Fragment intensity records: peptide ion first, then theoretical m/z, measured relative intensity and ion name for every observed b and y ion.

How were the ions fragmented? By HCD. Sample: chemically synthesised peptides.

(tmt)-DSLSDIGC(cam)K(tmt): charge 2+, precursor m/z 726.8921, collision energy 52
345.197 100 b1
376.276 17 y1
432.229 51 b2
536.306 3 y2
545.313 9 b3
593.328 5 y3
632.345 8 b4
706.412 2 y4
747.372 19 b5

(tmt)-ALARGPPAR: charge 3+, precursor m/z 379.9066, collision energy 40
175.119 100 y1
220.634 4 y4++
246.156 6 y2
301.207 55 b1
321.218 32 b4++
343.209 36 y3
349.729 46 b5++
398.256 13 b6++
414.291 46 b2
440.262 22 y4
446.782 4 b7++
485.328 23 b3
497.283 38 y5

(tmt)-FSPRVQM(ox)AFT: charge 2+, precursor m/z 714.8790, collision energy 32
120.066 5 y1
267.134 29 y2
338.171 1 y3
377.239 43 b1
408.750 8 b5++
464.271 46 b2
472.779 19 b6++
546.297 18 b7++
561.323 1 b3
581.816 44 b8++
613.265 1 y5
655.350 100 b9++
717.424 4 b4
816.493 2 b5
944.552 3 b6
965.487 5 y8
1052.519 10 y9
1162.624 3 b8

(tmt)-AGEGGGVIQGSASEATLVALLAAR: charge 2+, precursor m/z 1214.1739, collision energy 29
175.119 33 y1
246.156 14 y2
301.207 29 b1
317.193 16 y3
358.229 7 b2
430.277 18 y4
487.271 65 b3
543.361 15 y5
544.293 15 b4
601.314 13 b5
614.398 36 y6
658.336 18 b6
713.467 13 y7
757.404 82 b7
826.551 12 y8
870.488 89 b8
927.599 24 y9
998.547 84 b9
1055.568 26 b10
1127.678 19 y11
1142.600 14 b11
1285.747 22 y13
1300.669 15 b13
1372.779 23 y14
1429.801 100 y15
1500.749 14 b15
1557.859 81 y16
1670.944 53 y17
1714.881 14 b17
1813.949 20 b18
1827.033 11 y19
1884.986 18 b19
1941.076 38 y21

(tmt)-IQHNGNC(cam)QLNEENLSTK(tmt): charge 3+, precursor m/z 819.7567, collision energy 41
304.690 23 b3++
343.254 43 b1
361.711 39 b4++
376.276 53 y1
390.222 47 b5++
447.243 59 b6++
471.313 100 b2
477.323 46 y2
527.258 57 b7++
564.355 86 y3
591.288 26 b8++
608.372 51 b3
647.830 4 b9++
677.440 26 y4
704.851 3 b10++
722.415 25 b4
769.373 1 b11++
779.436 14 b5
791.482 21 y5
893.479 25 b6
920.525 10 y6
1049.568 5 y7
1053.510 7 b7
1163.611 6 y8
1181.568 6 b8
1276.695 2 y9
1294.652 1 b9

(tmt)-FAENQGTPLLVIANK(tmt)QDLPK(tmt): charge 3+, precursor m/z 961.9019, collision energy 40
376.276 34 y1
377.239 37 b1
448.276 29 b2
473.328 100 y2
577.318 40 b3
586.413 48 y3
593.882 6 y6++
650.903 6 y7++
686.422 11 y8++
691.361 30 b4
701.440 12 y4
742.964 8 y9++
792.498 5 y10++
819.420 23 b5
829.498 11 y5
849.040 4 y11++
876.441 31 b6
954.108 8 y13++
977.489 64 b7
1149.646 13 b17++
1186.756 5 y6
1187.626 20 b9
1206.189 3 b18++
1300.710 19 b10
1371.836 14 y8
1399.778 13 b11
1484.920 8 y9
1512.862 5 b12
1907.209 4 y13

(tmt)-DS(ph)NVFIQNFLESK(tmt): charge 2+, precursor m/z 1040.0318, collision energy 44
345.197 100 b1
376.276 54 y1
463.308 86 y2
512.195 6 b2
592.350 36 y3
626.238 6 b3
705.434 22 y4
725.307 15 b4
852.503 16 y5
872.375 16 b5
966.546 16 y6
1094.604 8 y7

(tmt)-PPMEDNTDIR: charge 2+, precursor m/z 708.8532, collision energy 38
175.119 21 y1
288.203 100 y2
327.223 2 b1
403.230 1 y3
555.316 4 b3
618.321 12 y5
684.359 4 b4
733.348 2 y6
799.386 9 b5
913.429 2 b6
1014.476 1 b7
1090.483 6 y9
1129.503 17 b8

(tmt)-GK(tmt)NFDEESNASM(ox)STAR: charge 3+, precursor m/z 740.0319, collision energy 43
175.119 42 y1
246.156 14 y2
287.192 5 b1
322.728 5 b2++
347.204 15 y3
379.750 12 b3++
434.236 15 y4
453.284 9 b4++
510.798 100 b5++
575.319 26 b6++
639.840 26 b7++
683.356 16 b8++
739.340 1 y7
740.378 31 b9++
758.492 2 b3
775.896 14 b10++
819.412 7 b11++
1020.588 3 b5

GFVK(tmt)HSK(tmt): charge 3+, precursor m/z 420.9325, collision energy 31
205.097 33 b2
300.687 41 y3++
304.166 4 b3
331.215 4 b4++
376.276 37 y1
399.745 10 b5++
443.261 11 b6++
463.308 100 y2
479.316 67 y4++
528.850 24 y5++
600.367 52 y3
602.384 2 y6++
661.423 27 b4

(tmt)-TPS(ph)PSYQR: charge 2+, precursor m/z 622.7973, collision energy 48
175.119 85 y1
303.178 17 y2
325.666 2 y5++
331.218 100 b1
428.271 2 b2
466.241 12 y3
553.273 7 y4
650.326 44 y5

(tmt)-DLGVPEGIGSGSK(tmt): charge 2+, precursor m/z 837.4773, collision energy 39
345.197 46 b1
376.276 12 y1
458.281 20 b2
463.308 7 y2
515.303 100 b3
520.329 12 y3
530.795 2 y9++
607.361 9 y4
614.371 45 b4
664.383 27 y5
665.382 4 y12++
711.424 1 b5
777.467 5 y6
834.488 15 y7
840.466 4 b6
897.488 4 b7
963.531 4 y8
1010.572 2 b8
1060.584 32 y9
1216.673 2 y11

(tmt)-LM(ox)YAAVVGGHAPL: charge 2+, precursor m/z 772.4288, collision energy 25
229.155 6 y2
300.192 3 y3
343.254 2 b1
437.251 1 y4
551.294 1 y6
622.837 51 b10++
650.362 1 y7
658.355 100 b11++
706.882 2 b12++
795.427 1 b5
894.496 3 b6
993.564 3 b7
1050.586 1 b8
1107.607 5 b9
1244.666 2 b10
1315.703 2 b11

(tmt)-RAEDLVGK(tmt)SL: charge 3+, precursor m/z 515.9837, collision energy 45
132.102 4 y1
193.639 5 b1++
219.134 3 y2
229.158 2 b2++
293.679 18 b3++
351.193 100 b4++
386.271 3 b1
407.735 9 b5++
457.269 3 b6++
485.780 2 b7++
576.392 4 y3
586.351 4 b3
633.413 26 y4
701.378 22 b4
732.482 8 y5
814.462 6 b5
845.566 4 y6
913.530 2 b6
970.552 3 b7